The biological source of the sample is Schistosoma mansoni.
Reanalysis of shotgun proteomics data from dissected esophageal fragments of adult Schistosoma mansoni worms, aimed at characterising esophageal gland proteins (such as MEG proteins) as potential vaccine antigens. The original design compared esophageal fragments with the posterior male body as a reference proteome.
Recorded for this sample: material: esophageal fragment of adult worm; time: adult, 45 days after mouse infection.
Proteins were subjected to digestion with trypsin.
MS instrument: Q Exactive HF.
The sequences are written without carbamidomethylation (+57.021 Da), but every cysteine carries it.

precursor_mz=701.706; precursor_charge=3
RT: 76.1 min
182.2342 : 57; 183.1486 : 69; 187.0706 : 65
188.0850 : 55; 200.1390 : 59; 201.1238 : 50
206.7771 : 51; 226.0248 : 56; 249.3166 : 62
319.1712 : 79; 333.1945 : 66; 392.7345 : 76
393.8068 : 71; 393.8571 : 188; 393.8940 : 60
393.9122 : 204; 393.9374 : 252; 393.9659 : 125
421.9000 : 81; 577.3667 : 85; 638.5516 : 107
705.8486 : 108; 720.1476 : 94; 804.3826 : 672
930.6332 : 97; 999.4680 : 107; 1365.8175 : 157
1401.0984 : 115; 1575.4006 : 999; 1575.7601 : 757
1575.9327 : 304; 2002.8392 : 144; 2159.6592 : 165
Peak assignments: 319.1712 = y(3) +GSR | 804.3826 = y(8) | 201.1238 = b(2) +LS
Putative peptide: LSSLAFPLYPPLPATTDGSR
P(correct): 0.60